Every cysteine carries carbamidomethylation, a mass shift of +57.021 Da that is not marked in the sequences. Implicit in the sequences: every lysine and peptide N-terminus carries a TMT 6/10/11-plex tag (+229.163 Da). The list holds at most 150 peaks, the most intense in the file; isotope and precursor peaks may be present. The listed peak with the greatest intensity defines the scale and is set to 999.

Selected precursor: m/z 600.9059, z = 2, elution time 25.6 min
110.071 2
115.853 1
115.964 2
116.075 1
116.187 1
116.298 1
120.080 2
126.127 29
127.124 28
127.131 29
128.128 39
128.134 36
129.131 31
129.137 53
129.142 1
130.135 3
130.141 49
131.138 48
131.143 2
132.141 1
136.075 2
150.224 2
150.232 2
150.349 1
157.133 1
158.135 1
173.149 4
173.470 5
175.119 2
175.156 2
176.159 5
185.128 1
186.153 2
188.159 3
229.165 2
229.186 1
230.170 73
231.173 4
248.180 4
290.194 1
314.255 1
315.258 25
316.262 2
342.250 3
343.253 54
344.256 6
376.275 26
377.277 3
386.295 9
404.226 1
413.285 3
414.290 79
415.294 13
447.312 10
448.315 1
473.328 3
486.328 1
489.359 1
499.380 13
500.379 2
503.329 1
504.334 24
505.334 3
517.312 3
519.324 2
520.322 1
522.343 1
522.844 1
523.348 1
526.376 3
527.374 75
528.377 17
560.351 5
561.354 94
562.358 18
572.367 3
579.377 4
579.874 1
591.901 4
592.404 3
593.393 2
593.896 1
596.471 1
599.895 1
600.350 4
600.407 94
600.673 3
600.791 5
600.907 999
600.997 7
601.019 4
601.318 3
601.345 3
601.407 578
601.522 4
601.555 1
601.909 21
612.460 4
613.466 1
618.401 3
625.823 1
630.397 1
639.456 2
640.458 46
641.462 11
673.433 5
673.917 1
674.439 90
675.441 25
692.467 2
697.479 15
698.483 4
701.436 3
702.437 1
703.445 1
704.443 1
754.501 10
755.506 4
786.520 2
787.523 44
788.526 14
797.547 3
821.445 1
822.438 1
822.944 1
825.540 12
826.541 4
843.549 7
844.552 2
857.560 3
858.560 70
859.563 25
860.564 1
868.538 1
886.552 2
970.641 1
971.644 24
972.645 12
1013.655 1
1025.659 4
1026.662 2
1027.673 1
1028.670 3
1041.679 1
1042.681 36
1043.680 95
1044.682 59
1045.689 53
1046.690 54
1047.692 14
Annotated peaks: 376.275 y1, 447.312 y2, 561.354 y3, 674.439 y4, 787.523 y5, 858.560 y6, 343.253 b1, 414.290 b2, 527.374 b3, 640.458 b4, 754.501 b5, 825.540 b6, 315.258 a1, 386.295 a2, 499.380 a3, 612.460 a4, 797.547 a6, 591.901 parent-H2O²⁺, 600.907 parent²⁺, 157.133 int. AI-CO, 185.128 int. AI, 230.170 cleaved tag, 126.127 reporter, 127.124 reporter, 127.131 reporter, 128.128 reporter, 128.134 reporter, 129.131 reporter, 129.137 reporter, 129.142 reporter, 130.135 reporter, 130.141 reporter, 131.138 reporter, 131.143 reporter, 132.141 reporter iso1, 231.173 cleaved tag iso1, 316.262 a1 iso1, 344.256 b1 iso1, 377.277 y1 iso1, 415.294 b2 iso1, 448.315 y2 iso1, 500.379 a3 iso1, 528.377 b3 iso1, 562.358 y3 iso1, 592.404 parent-H2O²⁺ iso1, 613.466 a4 iso1, 641.462 b4 iso1, 675.441 y4 iso1, 755.506 b5 iso1, 788.526 y5 iso1, 826.541 b6 iso1, 859.563 y6 iso1, 860.564 y6 iso2
Best hit: LAILNAK
Match probability: 0.60
Other candidates: LIALNAK (0.15)

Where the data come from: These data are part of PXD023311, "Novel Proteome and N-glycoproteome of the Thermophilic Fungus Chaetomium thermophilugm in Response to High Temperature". In terms of species, the sample is from Thermochaetoides thermophila. Sample conditions: strain: CGMCC 3.17990; material: mycelium; medium: CCM medium; time: 3 days growth; temperature: 30, 50 and 55 °C mixed in one TMT set; fraction: 17. The digest was prepared with trypsin. Mass spectrometer Q Exactive Plus, fragmentation HCD.